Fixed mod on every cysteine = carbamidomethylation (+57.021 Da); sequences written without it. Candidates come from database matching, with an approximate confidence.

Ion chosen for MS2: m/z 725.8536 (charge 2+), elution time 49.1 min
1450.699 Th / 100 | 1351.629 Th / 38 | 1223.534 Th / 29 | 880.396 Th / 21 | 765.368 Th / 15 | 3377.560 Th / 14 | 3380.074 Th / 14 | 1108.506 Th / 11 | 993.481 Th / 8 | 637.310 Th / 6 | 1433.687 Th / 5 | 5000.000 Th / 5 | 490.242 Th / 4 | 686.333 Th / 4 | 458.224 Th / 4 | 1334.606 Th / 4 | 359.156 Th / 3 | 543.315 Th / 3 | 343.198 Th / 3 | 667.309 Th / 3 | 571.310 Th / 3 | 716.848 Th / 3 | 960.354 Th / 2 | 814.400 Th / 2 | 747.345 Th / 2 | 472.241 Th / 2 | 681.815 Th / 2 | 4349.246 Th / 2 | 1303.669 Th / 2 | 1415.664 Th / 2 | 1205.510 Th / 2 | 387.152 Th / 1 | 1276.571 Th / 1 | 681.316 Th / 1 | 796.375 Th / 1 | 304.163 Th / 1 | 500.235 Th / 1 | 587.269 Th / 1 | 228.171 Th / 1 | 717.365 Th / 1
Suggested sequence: VKDDIDQFWER
Est. probability: 99%
Mods: none | Chemical formula: C65H95N17O21 | Cleavages seen: 9 of 10 | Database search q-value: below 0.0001 | Source protein: HEAT repeat domain-containing protein (XAT740_LOCUS28229, A0A815CLQ7) | Position in protein: 55-65
Fragment matches: 228.171 b2 | 304.163 y2 | 343.198 b3 | 359.156 internal KDD | 458.224 b4 | 472.241 internal KDDI | 490.242 y3 | 543.315 a5 | 571.310 b5 | 637.310 y4 | 667.309 y10-H2O^2 | 686.333 b6 | 716.848 parent-H2O^2 | 765.368 y5 | 814.400 b7 | 880.396 y6 | 993.481 y7 | 1108.506 y8 | 1223.534 y9 | 1334.606 y10-NH3 | 1351.629 y10 | 1450.699 parent

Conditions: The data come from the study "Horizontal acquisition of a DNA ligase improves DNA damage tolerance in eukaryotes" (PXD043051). The sample was prepared from Adineta vaga. Sample conditions: material: whole animal soluble protein extract. The digestion used trypsin. Run on timsTOF Pro.